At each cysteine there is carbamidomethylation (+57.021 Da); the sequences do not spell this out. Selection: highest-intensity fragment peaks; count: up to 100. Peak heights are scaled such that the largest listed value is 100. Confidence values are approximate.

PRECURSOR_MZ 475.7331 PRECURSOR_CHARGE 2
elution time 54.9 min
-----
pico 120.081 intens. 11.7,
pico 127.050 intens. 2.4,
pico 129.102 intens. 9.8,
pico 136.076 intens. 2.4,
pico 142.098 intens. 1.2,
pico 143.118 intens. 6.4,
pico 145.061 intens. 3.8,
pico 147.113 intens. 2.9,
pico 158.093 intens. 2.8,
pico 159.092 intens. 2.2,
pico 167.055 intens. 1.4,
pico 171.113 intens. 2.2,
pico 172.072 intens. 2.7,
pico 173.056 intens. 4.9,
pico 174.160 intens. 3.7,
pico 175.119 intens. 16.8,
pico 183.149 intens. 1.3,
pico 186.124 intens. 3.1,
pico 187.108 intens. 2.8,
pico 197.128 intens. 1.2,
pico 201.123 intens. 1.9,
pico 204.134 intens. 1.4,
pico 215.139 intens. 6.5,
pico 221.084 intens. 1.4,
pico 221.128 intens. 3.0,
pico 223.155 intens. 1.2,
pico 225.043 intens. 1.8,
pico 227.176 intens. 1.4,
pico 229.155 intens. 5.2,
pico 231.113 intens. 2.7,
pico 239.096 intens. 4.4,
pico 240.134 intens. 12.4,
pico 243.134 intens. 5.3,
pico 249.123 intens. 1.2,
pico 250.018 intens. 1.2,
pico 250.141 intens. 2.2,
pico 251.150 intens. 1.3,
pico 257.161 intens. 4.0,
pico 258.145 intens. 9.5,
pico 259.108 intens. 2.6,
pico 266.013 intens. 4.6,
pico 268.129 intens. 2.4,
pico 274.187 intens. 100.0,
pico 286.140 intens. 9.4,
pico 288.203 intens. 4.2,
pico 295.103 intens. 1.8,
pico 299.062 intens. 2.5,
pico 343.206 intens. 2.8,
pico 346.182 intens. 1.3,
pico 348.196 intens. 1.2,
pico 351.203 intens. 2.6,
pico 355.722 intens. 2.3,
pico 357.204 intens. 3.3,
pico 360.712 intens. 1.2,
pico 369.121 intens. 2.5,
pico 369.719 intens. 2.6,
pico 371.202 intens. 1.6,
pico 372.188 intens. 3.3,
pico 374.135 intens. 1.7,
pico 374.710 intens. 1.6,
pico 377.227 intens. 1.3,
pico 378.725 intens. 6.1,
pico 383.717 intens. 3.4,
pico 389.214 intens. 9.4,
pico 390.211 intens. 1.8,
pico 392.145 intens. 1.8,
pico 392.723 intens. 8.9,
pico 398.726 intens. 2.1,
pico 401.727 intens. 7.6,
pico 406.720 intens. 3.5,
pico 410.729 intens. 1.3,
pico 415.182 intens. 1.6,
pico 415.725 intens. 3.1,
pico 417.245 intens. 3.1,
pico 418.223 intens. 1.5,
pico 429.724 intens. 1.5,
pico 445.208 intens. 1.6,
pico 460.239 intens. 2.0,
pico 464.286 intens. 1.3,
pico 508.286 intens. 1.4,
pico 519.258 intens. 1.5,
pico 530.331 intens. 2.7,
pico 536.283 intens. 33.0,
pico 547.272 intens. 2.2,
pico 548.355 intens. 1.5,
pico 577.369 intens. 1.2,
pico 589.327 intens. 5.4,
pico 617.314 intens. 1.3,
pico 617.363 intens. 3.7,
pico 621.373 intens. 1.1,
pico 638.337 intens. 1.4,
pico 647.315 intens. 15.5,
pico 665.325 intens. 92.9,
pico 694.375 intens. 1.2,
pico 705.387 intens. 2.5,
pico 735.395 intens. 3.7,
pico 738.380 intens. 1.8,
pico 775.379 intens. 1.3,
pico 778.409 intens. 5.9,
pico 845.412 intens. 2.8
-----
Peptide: DGIEFDVR [99%]
Calculated mass: 949.4505 Da
Bonds covered: 7 of 7
Precursor neutral mass: 949.452 Da
Residues whose order the peaks leave open: none
Peak identities: 120.081 (immonium F); 143.118 (int GI-CO); 145.061 (a2+); 158.093 (y1-NH3+); 171.113 (int GI); 173.056 (b2+); 175.119 (y1+); 215.139 (int IE-CO); 243.134 (int IE); 257.161 (y2-NH3+); 258.145 (a3+); 268.129 (b3-H2O+); 274.187 (y2+); 286.140 (b3+); 371.202 (y3-H2O+); 372.188 (y3-NH3+); 374.135 (int EFD-H2O); 389.214 (y3+); 392.145 (int EFD); 415.182 (b4+); 418.223 (y7++); 519.258 (y4-NH3+); 536.283 (y4+); 647.315 (y5-H2O+); 665.325 (y5+); 778.409 (y6+)

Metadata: Proteins were subjected to digestion with trypsin. These spectra were measured on Q Exactive HF.